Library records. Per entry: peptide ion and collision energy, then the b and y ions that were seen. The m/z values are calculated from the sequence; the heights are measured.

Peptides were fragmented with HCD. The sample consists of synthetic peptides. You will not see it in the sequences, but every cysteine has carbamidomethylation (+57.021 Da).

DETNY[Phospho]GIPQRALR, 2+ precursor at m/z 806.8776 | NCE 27
<pre>
{1438.636, 13%} "b(12)"
{1325.552, 4%} "b(11)"
{1254.515, 6%} "b(10)"
{1153.588, 5%} "y(9)"
{910.558, 8%} "y(8)"
{873.303, 30%} "b(7)"
{853.537, 3%} "y(7)"
{760.219, 24%} "b(6)"
{749.364, 100%} "y(12)++"
{703.197, 12%} "b(5)"
{684.843, 72%} "y(11)++"
{643.400, 3%} "y(5)"
{634.319, 11%} "y(10)++"
{577.298, 8%} "y(9)++"
{515.341, 6%} "y(4)"
{460.167, 4%} "b(4)"
{455.783, 33%} "y(8)++"
{427.272, 5%} "y(7)++"
{370.730, 31%} "y(6)++"
{359.240, 12%} "y(3)"
{346.124, 3%} "b(3)"
{288.203, 7%} "y(2)"
{245.077, 6%} "b(2)"
{175.119, 31%} "y(1)"
</pre>

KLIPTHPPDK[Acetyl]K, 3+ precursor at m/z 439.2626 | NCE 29
<pre>
{961.510, 23%} "y(8)"
{864.457, 5%} "y(7)"
{763.410, 15%} "y(6)"
{690.430, 13%} "b(6)"
{626.351, 100%} "y(5)"
{553.371, 10%} "b(5)"
{537.801, 28%} "y(9)++"
{529.298, 38%} "y(4)"
{500.285, 2%} "b(9)++"
{481.259, 86%} "y(8)++"
{432.732, 3%} "y(7)++"
{432.245, 4%} "y(3)"
{382.208, 21%} "y(6)++"
{355.270, 10%} "b(3)"
{345.719, 5%} "b(6)++"
{317.218, 41%} "y(2)"
{313.679, 66%} "y(5)++"
{265.153, 2%} "y(4)++"
{242.186, 5%} "b(2)"
{147.113, 14%} "y(1)"
</pre>

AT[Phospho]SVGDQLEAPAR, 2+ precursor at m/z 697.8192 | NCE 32
<pre>
{1142.580, 10%} "y(11)"
{1055.548, 19%} "y(10)"
{956.480, 100%} "y(9)"
{899.458, 23%} "y(8)"
{784.431, 37%} "y(7)"
{656.373, 32%} "y(6)"
{543.289, 41%} "y(5)"
{528.278, 3%} "y(10)++"
{414.246, 41%} "y(4)"
{343.209, 34%} "y(3)"
{175.119, 11%} "y(1)"
</pre>